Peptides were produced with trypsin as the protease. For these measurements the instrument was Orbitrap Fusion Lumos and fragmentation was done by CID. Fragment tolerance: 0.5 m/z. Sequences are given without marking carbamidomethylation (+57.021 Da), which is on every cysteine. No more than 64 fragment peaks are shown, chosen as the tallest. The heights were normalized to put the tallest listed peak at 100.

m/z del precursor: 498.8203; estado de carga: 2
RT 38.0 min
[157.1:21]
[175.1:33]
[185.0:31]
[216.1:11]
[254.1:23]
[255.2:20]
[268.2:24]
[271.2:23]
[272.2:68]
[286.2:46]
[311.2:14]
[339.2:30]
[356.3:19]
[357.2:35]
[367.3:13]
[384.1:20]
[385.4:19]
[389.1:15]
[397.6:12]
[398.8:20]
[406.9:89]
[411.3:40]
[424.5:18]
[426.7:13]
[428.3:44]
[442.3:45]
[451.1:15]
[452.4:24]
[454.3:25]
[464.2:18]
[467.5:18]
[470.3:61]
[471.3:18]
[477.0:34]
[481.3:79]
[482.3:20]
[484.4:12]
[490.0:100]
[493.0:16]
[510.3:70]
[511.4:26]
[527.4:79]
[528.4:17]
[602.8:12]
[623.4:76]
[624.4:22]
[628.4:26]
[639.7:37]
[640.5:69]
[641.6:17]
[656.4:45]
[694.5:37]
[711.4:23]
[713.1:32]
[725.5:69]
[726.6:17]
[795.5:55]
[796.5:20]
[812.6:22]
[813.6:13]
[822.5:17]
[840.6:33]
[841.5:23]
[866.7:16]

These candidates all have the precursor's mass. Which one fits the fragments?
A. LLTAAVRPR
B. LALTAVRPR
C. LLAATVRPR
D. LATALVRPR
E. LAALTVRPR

Answer: D, LATALVRPR.

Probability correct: 99%
Fragment matches: precursor-H2O^2 at 490.0 | y7^2 at 406.9 | y4 at 527.4 | y5 at 640.5 | b7 at 725.5 | y2 at 272.2 | b5 at 470.3 | b3 at 286.2 | y8^2 at 442.3 | y3 at 428.3 | b4 at 357.2 | y1 at 175.1 | b2 at 185.0 | b4-H2O at 339.2 | b3-H2O at 268.2 | b5-H2O at 452.4 | y6 at 711.4 | y2-H2O at 254.1 | y7 at 812.6 | a2 or y1-H2O at 157.1 | y6^2 at 356.3 | b5 isotope at 471.3 | y4 isotope at 528.4 | y5 isotope at 641.6 | b7 isotope at 726.6 | b8 at 822.5 | y7 isotope at 813.6